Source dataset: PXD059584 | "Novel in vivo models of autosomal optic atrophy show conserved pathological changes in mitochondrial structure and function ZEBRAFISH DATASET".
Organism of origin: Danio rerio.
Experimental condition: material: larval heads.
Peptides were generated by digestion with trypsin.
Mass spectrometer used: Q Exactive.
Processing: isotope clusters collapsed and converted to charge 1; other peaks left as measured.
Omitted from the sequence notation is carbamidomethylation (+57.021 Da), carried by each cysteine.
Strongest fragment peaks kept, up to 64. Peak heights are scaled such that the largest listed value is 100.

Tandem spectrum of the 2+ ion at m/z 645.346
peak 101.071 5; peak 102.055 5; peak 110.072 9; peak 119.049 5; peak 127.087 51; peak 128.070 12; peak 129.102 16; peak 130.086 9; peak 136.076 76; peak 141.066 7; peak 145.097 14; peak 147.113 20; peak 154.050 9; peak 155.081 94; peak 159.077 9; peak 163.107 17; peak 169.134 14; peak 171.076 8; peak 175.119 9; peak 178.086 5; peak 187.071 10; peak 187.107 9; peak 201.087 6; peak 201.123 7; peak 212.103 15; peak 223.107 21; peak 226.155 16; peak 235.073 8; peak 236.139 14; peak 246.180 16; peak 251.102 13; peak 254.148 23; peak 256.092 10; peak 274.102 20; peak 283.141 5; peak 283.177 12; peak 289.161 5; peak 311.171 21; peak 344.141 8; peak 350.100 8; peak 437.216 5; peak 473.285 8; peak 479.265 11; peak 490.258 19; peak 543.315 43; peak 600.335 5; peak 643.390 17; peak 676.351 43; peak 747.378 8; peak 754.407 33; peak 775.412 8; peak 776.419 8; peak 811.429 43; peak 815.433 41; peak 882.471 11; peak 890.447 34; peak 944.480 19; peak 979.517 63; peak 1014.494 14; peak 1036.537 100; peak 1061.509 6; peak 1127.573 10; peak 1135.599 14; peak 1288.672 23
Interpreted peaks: none made
Putative IDs: not identified